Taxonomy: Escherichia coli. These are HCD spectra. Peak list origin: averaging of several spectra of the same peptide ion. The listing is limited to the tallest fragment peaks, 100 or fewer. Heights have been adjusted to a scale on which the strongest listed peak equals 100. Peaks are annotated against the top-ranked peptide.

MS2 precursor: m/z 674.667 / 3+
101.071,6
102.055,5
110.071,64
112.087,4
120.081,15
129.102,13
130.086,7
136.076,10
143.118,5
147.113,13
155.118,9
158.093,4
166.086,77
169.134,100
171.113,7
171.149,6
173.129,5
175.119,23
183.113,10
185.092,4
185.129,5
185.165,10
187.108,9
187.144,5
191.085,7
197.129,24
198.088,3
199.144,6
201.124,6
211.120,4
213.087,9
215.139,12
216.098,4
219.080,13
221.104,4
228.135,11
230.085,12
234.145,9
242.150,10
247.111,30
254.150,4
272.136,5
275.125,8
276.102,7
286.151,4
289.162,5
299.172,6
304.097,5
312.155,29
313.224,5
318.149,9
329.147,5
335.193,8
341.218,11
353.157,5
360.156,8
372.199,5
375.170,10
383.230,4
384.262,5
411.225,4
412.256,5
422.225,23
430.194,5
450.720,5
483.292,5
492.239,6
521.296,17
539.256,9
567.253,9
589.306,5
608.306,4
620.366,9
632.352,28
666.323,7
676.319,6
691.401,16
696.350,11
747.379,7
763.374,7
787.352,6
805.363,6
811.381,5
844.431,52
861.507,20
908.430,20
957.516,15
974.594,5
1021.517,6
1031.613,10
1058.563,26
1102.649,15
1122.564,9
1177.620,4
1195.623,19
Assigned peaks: 110.071 [immonium H], 112.087 [immonium R-NH3], 120.081 [immonium F], 158.093 [y1-NH3], 169.134 [a2], 175.119 [y1], 197.129 [b2], 272.136 [y2-NH3], 289.162 [y2], 312.155 [b3], 329.147 [int DVN], 353.157 [int NTH], 360.156 [int PDF], 372.199 [y3-CH4SO], 375.170 [int IM[Oxidation]N], 383.230 [a4], 411.225 [b4], 430.194 [int DVNT], 450.720 [b8++], 492.239 [b9-H2O++], 608.306 [b6-H2O], 632.352 [y5-CH4SO], 696.350 [y5], 747.379 [y6-CH4SO], 763.374 [b7], 811.381 [y6], 844.431 [y7-CH4SO], 908.430 [y7], 957.516 [y8-CH4SO], 1021.517 [y8], 1058.563 [y9-CH4SO], 1122.564 [y9], 1195.623 [y10-CH4SO]
Interpretation: PVDVNTHHTLPDFIM[Oxidation]NR
Confidence in the match: 99%
PTMs: oxidation on M15
Calculated mass: 2020.9789 Da
Explained intensity: 48%
Protein: Aconitate hydratase B (acnB, P36683)
Species: Escherichia coli
Order not fixed by the main ion series: P1-V2, N5-H7, F13-M15